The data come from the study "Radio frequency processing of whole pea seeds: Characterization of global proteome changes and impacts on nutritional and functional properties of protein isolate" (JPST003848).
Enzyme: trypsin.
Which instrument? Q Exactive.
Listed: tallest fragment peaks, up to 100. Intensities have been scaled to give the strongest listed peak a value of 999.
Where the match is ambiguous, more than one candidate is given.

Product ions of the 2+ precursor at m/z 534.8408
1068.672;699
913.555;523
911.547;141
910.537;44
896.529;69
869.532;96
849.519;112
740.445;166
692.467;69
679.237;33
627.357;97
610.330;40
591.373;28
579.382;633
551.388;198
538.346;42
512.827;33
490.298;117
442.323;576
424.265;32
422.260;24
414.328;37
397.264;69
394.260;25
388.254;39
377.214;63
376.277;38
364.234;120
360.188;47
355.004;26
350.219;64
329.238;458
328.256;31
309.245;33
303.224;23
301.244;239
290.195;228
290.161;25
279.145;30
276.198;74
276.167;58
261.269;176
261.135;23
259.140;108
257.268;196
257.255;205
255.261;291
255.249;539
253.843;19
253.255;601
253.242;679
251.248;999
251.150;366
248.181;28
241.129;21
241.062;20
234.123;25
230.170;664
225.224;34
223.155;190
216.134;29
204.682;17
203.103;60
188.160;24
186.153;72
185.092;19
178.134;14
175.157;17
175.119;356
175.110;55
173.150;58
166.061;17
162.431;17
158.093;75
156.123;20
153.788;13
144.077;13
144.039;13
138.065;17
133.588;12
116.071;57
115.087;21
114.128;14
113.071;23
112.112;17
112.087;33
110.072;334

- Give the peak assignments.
  175.119 is y1 +R, 276.167 is y2 +T, 377.214 is y3 +T, 490.298 is y4 +I, 627.357 is y5 +H, 740.445 is y6 +L, 329.238 is b1 +(tmt)-V, 442.323 is b2 +L, 579.382 is b3 +H, 692.467 is b4 +I, 397.264 is b5^2+ +T, 158.093 is y1-NH3, 259.140 is y2-NH3, 360.188 is y3-NH3, 610.330 is y5-NH3, 388.254 is b5-H2O^2+, 301.244 is a1, 414.328 is a2, 551.388 is a3, 1068.672 is precursor, 364.234 is int(LHI), 110.072 is imm H, 112.087 is imm R-NH3, 230.170 is whole tag

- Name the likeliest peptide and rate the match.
  (tmt)-VLHITTR
Probability: 99%